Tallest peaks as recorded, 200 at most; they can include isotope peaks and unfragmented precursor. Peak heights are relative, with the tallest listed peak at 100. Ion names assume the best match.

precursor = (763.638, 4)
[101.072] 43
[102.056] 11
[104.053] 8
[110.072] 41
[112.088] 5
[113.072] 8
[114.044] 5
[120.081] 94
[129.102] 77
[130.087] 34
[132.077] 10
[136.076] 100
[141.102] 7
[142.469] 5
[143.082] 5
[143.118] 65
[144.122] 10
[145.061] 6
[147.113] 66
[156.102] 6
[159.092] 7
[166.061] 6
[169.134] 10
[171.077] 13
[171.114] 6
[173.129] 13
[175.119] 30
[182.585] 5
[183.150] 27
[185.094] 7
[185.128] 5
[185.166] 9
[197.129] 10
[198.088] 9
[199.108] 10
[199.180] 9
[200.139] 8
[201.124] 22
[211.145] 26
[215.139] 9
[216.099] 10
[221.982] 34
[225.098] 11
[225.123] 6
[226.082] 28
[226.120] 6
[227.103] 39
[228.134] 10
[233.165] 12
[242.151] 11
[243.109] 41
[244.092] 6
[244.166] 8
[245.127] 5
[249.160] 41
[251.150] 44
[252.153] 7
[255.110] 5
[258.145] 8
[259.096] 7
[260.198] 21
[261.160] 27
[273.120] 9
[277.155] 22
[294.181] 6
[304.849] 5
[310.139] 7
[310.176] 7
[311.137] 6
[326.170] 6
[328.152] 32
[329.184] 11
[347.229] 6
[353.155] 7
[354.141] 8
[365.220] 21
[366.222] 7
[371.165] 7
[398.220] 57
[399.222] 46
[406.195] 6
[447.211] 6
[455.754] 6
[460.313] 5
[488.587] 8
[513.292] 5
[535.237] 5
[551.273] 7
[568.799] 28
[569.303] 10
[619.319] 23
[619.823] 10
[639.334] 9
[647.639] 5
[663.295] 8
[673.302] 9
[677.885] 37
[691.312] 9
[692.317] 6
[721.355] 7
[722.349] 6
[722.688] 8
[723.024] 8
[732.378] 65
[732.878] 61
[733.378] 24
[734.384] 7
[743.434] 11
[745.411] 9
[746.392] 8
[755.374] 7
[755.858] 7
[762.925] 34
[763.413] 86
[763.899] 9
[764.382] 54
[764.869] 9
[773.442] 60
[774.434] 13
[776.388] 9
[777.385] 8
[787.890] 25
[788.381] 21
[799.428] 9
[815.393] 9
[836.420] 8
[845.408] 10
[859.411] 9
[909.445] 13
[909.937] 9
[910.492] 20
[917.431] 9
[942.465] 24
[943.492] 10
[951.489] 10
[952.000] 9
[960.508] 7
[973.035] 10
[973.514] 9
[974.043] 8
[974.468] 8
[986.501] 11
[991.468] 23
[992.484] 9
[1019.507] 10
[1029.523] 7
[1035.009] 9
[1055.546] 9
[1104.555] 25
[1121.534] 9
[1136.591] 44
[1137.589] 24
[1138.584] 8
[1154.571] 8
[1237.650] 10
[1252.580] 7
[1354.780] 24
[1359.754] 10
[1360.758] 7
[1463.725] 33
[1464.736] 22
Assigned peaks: 147.113 is y1 | 260.198 is y2 | 347.229 is y3 | 773.442 is y7 | 910.492 is y8 | 455.754 is y8++ | 1136.591 is y10 | 568.799 is y10++ | 1237.650 is y11 | 619.319 is y11++ | 1463.725 is y13 | 732.378 is y13++ | 488.587 is y13+++ | 277.155 is b2 | 406.195 is b3 | 535.237 is b4 | 663.295 is b5 | 776.388 is b6 | 991.468 is b8 | 1104.555 is b9 | 1252.580 is b21++ | 129.102 is y1-H2O | 130.087 is y1-NH3 | 787.890 is y14-NH3++ | 859.411 is b7-H2O | 249.160 is a2 | 310.139 is internal PET-H2O | 326.170 is internal PEV | 328.152 is internal PET | 329.184 is internal LTN | 371.165 is internal QNQ | 101.072 is Q immonium | 102.056 is E immonium | 110.072 is H immonium | 136.076 is Y immonium | 569.303 is y10++ M+1 | 619.823 is y11++ M+1 | 732.878 is y13++ M+1 | 733.378 is y13++ M+2 | 777.385 is b6 M+1 | 1137.589 is y10 M+1 | 1138.584 is y10 M+2 | 1464.736 is y13 M+1
Best match: YLEEQLTNLIQNQPETPEHPEVTSLK with an M+1 precursor
How sure: 0.80
Other contenders: -

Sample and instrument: Species sampled: Homo sapiens. Sample conditions: material: liver tissue; method: LC-MS/MS, Q Exactive HF. Proteins were subjected to digestion with trypsin. Ion dissociation was performed by HCD.